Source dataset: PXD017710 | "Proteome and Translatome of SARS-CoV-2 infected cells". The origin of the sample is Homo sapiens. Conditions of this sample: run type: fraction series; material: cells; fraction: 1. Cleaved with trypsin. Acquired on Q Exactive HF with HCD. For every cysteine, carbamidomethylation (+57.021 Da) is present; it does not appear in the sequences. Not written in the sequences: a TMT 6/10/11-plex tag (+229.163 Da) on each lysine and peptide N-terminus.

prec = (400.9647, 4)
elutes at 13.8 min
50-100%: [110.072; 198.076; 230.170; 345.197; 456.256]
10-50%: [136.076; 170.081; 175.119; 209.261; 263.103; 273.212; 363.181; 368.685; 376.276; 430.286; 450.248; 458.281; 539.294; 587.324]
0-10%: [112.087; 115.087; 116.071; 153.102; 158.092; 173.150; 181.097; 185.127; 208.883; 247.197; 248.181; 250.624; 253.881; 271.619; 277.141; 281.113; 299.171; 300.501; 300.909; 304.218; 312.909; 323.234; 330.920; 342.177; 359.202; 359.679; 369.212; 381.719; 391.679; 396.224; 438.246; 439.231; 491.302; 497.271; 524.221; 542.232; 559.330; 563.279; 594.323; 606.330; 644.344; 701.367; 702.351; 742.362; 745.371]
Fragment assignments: b1 at 345.197; tag ion at 230.170; Imm-H at 110.072; b2 at 458.281; y5²⁺ at 450.248; y1 at 376.276; a2 at 430.286; b3 at 587.324; Imm-R-NH3 at 112.087; y3 at 606.330; internal DHRD at 524.221; y4²⁺ at 381.719; y2 at 491.302; b4 at 702.351; y5³⁺ at 300.501; a3 at 559.330; y7-H2O²⁺ at 563.279
Peptide call: DLEDHRDDK - 0.99
Mods: only the fixed ones | Elemental formula: C61[13C]8H111N17[15N]2O24 | Theoretical neutral mass: 1599.8258 Da | Matched intensity: 43% | Cleavages seen: 8 of 8 | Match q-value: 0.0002 | From protein: Histone-lysine N-methyltransferase EZH2 (EZH2, Q15910) | Position in protein: 202-210